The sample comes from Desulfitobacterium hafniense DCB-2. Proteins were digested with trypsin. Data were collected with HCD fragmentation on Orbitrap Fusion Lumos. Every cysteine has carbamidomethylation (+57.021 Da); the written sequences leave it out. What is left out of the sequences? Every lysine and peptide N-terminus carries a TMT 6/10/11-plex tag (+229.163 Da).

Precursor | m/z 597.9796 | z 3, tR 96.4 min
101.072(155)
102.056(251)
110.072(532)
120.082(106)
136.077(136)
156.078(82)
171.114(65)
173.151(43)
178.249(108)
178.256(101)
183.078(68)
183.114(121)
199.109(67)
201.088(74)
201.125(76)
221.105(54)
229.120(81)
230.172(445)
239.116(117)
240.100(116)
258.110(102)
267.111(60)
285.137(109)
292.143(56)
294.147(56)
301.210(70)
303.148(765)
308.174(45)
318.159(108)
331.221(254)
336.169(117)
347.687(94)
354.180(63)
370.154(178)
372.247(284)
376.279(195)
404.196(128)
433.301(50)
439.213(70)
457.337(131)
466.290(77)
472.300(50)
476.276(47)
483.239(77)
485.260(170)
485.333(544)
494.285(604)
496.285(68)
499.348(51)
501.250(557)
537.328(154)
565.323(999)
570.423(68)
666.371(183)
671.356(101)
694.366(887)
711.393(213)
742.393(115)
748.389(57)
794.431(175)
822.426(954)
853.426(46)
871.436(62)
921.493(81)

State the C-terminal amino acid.
F = phenylalanine.

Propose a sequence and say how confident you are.
1. TYAEQVEAGLPTHF	secure, 99%

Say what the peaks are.
303.148 = y2 | 404.196 = y3 | 501.250 = y4 | 671.356 = y6 | 742.393 = y7 | 871.436 = y8 | 331.221 = b1 | 494.285 = b2 | 565.323 = b3 | 694.366 = b4 | 822.426 = b5 | 921.493 = b6 | 285.137 = y2-H2O | 483.239 = y4-H2O | 853.426 = y8-H2O | 476.276 = b2-H2O | 466.290 = a2 | 537.328 = a3 | 666.371 = a4 | 794.431 = a5 | 171.114 = internal GL | 183.078 = internal AE-H2O | 199.109 = internal PT | 201.088 = internal AE | 201.125 = internal VE-CO | 221.105 = internal TH-H2O | 229.120 = internal VE | 239.116 = internal TH | 240.100 = internal EQ-H2O | 258.110 = internal EQ | 318.159 = internal PTH-H2O | 336.169 = internal PTH | 101.072 = imm Q | 102.056 = imm E | 110.072 = imm H | 120.082 = imm F | 136.077 = imm Y | 230.172 = cleaved tag